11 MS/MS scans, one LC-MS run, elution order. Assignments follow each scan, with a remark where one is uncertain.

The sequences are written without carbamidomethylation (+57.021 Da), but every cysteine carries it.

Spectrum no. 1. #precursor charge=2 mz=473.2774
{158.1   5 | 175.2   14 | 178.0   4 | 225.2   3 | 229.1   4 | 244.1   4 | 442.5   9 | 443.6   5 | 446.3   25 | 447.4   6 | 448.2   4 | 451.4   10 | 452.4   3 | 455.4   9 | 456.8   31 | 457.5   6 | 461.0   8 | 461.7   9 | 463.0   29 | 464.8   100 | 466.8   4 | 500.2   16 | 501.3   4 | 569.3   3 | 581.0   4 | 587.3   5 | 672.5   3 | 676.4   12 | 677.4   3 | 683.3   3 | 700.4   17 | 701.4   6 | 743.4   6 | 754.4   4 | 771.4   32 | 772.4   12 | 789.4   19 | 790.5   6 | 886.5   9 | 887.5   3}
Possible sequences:
- RLTESLAR, confident
PTMs: none | Error: -0.1 ppm | Intensity explained: 42% | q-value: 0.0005 | Taxon: Mycobacterium tuberculosis | Neutral mass: 944.540 Da
Labelled peaks: 158.1 = y_1-NH3, 175.2 = y_1, 229.1 = y_2-NH3, 446.3 = y_4, 447.4 = y_4 isotope, 500.2 = b_4, 501.3 = b_4 isotope, 569.3 = b_5-H2O, 587.3 = b_5, 672.5 = a_6, 676.4 = y_6, 677.4 = y_6 isotope, 683.3 = b_6-NH3, 700.4 = b_6, 701.4 = b_6 isotope, 743.4 = a_7, 754.4 = b_7-NH3, 771.4 = b_7, 789.4 = y_7, 790.5 = y_7 isotope

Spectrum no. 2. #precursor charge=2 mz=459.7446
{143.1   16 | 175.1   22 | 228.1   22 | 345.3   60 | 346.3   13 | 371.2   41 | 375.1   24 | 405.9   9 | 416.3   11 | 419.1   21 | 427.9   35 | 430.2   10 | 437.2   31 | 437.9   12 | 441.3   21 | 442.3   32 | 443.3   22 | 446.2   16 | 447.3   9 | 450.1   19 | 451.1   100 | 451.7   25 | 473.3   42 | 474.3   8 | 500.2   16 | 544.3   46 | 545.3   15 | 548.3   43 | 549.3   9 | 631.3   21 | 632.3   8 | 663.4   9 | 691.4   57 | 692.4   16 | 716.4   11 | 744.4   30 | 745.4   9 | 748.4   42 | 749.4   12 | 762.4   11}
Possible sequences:
- RVDEMIR, confident
PTMs: none | Error: -0.7 ppm | Intensity explained: 36% | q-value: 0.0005 | Taxon: Mycobacterium tuberculosis | Neutral mass: 917.475 Da
Labelled peaks: 175.1 = y_1, 228.1 = a_2, 371.2 = b_3, 419.1 = y_3, 451.1 = prec-H2O++, 500.2 = b_4, 548.3 = y_4, 549.3 = y_4 isotope, 631.3 = b_5, 632.3 = b_5 isotope, 663.4 = y_5, 744.4 = b_6, 762.4 = y_6

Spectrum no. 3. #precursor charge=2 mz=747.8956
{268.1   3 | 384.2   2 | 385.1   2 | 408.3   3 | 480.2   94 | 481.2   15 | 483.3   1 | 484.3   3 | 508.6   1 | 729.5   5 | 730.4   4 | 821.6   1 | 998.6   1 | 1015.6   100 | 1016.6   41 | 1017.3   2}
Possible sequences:
- [Gln->pyro-Glu]-QRPDPPPPGPGQLR, possible
Neutral mass: 1493.777 Da
Labelled peaks: 268.1 = b_2, 480.2 = b_4, 481.2 = b_4 isotope, 998.6 = y_10-NH3, 1015.6 = y_10, 1016.6 = y_10 isotope

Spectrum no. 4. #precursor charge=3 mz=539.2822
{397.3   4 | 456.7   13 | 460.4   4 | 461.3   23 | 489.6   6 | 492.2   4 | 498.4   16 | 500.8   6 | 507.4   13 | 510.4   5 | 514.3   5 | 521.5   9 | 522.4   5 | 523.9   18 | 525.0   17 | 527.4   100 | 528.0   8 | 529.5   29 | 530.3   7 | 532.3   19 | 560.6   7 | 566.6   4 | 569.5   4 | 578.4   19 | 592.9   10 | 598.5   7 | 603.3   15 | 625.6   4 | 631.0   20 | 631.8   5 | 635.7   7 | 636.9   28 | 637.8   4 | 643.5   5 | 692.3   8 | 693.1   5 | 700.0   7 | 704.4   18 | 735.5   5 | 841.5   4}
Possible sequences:
- QALTLADQATAAGDAAK, probable
PTMs: none | Error: +2.1 ppm | Intensity explained: 53% | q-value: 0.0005 | Taxon: Mycobacterium tuberculosis | Neutral mass: 1614.825 Da
Labelled peaks: 397.3 = b_4-NH3, 456.7 = b_9++, 461.3 = y_5, 498.4 = b_10-H2O++, 507.4 = b_10++, 514.3 = y_6-H2O, 527.4 = b_5, 532.3 = y_6, 578.4 = b_12++, 592.9 = y_13-H2O++, 598.5 = b_6, 603.3 = y_7, 704.4 = y_8, 841.5 = b_8

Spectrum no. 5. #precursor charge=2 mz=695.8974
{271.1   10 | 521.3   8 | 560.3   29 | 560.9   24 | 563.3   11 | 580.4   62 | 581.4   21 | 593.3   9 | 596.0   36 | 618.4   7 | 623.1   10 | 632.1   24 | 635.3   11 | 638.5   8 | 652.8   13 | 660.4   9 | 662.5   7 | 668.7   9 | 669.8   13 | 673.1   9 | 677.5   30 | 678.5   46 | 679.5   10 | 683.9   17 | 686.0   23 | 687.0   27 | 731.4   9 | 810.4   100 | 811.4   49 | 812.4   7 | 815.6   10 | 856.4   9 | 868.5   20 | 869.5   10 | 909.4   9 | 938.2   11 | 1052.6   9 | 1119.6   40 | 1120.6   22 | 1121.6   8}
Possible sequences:
- PQLAIHLAEDRK, probable
PTMs: none | Error: +5.3 ppm | Intensity explained: 14% | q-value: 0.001 | Taxon: Mycobacterium tuberculosis | Neutral mass: 1389.780 Da
Labelled peaks: 618.4 = y_5, 623.1 = b_11++, 638.5 = y_11-H2O++, 660.4 = b_6, 687.0 = prec-H2O++, 731.4 = y_6, 868.5 = y_7, 869.5 = y_7 isotope, 1052.6 = y_9

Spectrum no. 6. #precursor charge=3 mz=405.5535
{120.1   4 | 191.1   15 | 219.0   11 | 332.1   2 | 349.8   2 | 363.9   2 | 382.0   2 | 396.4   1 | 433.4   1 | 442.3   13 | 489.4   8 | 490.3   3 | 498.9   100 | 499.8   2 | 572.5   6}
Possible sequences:
- AFIAHSVWQR, probable
PTMs: none | Error: +2.5 ppm | Intensity explained: 92% | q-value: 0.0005 | Neutral mass: 1213.639 Da
Labelled peaks: 120.1 = imm F, 191.1 = a_2, 219.0 = b_2, 332.1 = b_3, 442.3 = y_7++, 489.4 = y_3 or y_8-H2O++, 498.9 = y_8++, 572.5 = y_9++

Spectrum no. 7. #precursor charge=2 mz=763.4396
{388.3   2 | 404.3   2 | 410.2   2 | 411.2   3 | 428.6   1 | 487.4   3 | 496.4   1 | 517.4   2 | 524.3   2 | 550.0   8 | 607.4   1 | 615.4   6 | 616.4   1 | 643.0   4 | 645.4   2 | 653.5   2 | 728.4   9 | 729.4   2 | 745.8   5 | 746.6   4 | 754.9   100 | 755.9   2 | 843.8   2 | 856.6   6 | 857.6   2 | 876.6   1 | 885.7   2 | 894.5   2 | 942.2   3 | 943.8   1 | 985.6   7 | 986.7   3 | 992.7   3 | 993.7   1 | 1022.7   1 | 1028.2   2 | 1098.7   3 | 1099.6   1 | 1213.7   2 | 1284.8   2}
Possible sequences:
- QLADIEKLQVNVR, confident
PTMs: none | Error: +1.5 ppm | Intensity explained: 31% | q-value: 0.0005 | Taxon: Mycobacterium tuberculosis | Neutral mass: 1524.865 Da
Labelled peaks: 388.3 = y_3, 410.2 = b_4-H2O, 411.2 = b_4-NH3, 487.4 = y_4, 524.3 = b_5-NH3, 550.0 = y_9++, 615.4 = y_5, 616.4 = y_5 isotope, 643.0 = y_11++, 728.4 = y_6, 729.4 = y_6 isotope, 856.6 = y_7, 857.6 = y_7 isotope, 985.6 = y_8, 986.7 = y_8 isotope, 1098.7 = y_9, 1099.6 = y_9 isotope

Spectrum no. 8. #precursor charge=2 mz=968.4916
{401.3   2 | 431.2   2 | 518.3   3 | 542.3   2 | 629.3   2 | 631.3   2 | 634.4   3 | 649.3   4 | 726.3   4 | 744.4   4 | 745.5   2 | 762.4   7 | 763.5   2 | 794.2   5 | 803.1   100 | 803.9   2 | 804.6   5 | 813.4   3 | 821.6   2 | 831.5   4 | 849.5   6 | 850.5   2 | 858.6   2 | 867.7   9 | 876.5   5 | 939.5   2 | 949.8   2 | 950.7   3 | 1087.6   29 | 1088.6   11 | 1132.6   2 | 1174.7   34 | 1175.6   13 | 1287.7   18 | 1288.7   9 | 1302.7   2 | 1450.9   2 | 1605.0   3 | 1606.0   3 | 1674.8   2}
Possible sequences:
- TTEPGYLSPSVAVATSMPK, probable
PTMs: none | Error: +1.4 ppm | Intensity explained: 90% | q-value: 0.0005 | Taxon: Mycobacterium tuberculosis | Neutral mass: 1934.969 Da
Labelled peaks: 401.3 = a_4, 631.3 = b_6-H2O, 634.4 = y_6, 649.3 = b_6, 744.4 = b_7-H2O, 745.5 = b_7-H2O isotope, 762.4 = b_7, 763.5 = b_7 isotope, 794.2 = y_16-H2O++, 803.1 = y_16++, 804.6 = y_8, 831.5 = b_8-H2O, 849.5 = b_8, 850.5 = b_8 isotope, 867.7 = y_17++, 1087.6 = y_11, 1088.6 = y_11 isotope, 1132.6 = b_11, 1174.7 = y_12, 1175.6 = y_12 isotope, 1287.7 = y_13, 1288.7 = y_13 isotope, 1302.7 = b_13, 1605.0 = y_16, 1606.0 = y_16 isotope, 1674.8 = b_17-H2O

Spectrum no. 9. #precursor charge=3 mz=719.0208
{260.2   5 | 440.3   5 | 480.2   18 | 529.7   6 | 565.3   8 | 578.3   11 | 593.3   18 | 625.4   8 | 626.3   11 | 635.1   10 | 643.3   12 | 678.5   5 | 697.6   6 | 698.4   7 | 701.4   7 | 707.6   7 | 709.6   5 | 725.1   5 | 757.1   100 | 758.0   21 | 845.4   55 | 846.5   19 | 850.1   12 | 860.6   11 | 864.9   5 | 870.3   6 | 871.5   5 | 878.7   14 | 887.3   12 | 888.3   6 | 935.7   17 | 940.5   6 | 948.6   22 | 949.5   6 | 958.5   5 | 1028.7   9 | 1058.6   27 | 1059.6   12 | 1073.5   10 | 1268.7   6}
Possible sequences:
- VGENGWPM[Oxidation]PLPDDLKDDLK, confident
PTMs: oxidation on M8 | Error: +4.8 ppm | Intensity explained: 53% | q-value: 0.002 | Taxon: Mycobacterium tuberculosis | Neutral mass: 2154.041 Da
Labelled peaks: 260.2 = y_2, 440.3 = b_5-NH3, 529.7 = y_9++, 625.4 = b_6-H2O, 635.1 = y_11++, 643.3 = b_6, 757.1 = y_13++, 850.1 = y_14++, 870.3 = b_8-NH3, 878.7 = y_15++, 887.3 = b_8, 888.3 = b_8 isotope, 935.7 = y_16++, 948.6 = b_17++, 1028.7 = y_18++, 1058.6 = y_9, 1059.6 = y_9 isotope, 1268.7 = y_11

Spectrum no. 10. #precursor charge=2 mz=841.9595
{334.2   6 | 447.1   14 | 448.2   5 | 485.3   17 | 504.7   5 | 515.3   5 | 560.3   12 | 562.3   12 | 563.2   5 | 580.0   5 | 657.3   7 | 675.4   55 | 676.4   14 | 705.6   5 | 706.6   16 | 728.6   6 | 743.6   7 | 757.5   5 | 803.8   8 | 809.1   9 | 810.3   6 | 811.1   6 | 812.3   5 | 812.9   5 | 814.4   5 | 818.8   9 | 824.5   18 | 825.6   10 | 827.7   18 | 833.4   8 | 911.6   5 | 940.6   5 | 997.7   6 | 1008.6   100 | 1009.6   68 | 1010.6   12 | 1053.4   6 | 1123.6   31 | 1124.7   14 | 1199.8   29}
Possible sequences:
- IDFALDPPAGDIGLLR, probable
PTMs: none | Error: +0.3 ppm | Intensity explained: 62% | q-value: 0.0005 | Taxon: Mycobacterium tuberculosis | Neutral mass: 1681.904 Da
Labelled peaks: 447.1 = b_4, 448.2 = b_4 isotope, 504.7 = y_10++, 560.3 = b_5, 562.3 = y_11++, 657.3 = b_6-H2O, 675.4 = b_6, 676.4 = b_6 isotope, 743.6 = y_7, 814.4 = y_8, 911.6 = y_9, 940.6 = b_9, 997.7 = b_10, 1008.6 = y_10, 1009.6 = y_10 isotope, 1123.6 = y_11, 1124.7 = y_11 isotope

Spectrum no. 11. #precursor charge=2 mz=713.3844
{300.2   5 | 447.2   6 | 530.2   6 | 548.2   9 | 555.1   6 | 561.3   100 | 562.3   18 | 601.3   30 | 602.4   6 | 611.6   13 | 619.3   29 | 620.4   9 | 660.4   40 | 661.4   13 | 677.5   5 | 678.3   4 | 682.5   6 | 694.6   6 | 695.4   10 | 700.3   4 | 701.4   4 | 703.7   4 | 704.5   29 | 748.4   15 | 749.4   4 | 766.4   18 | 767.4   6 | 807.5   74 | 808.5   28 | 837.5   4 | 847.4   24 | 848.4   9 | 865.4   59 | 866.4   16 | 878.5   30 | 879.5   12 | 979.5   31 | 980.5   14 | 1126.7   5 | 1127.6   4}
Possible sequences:
- GELFTAFVPFAAR, confident
PTMs: none | Error: +6.3 ppm | Intensity explained: 91% | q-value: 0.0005 | Neutral mass: 1424.754 Da
Labelled peaks: 530.2 = b_5-H2O, 548.2 = b_5, 561.3 = y_5, 562.3 = y_5 isotope, 601.3 = b_6-H2O, 602.4 = b_6-H2O isotope, 611.6 = y_11-H2O++, 619.3 = b_6, 620.4 = b_6 isotope, 660.4 = y_6, 661.4 = y_6 isotope, 704.5 = prec-H2O++, 748.4 = b_7-H2O, 766.4 = b_7, 767.4 = b_7 isotope, 807.5 = y_7, 808.5 = y_7 isotope, 837.5 = a_8, 847.4 = b_8-H2O, 848.4 = b_8-H2O isotope, 865.4 = b_8, 866.4 = b_8 isotope, 878.5 = y_8, 879.5 = y_8 isotope, 979.5 = y_9, 980.5 = y_9 isotope, 1126.7 = y_10, 1127.6 = y_10 isotope

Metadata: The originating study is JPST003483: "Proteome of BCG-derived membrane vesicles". Species sampled: Mycobacterium tuberculosis variant bovis BCG. The digestion used trypsin. Instrument | LTQ Orbitrap Velos Pro. Fragment masses are of low resolution, good to about 0.5 m/z.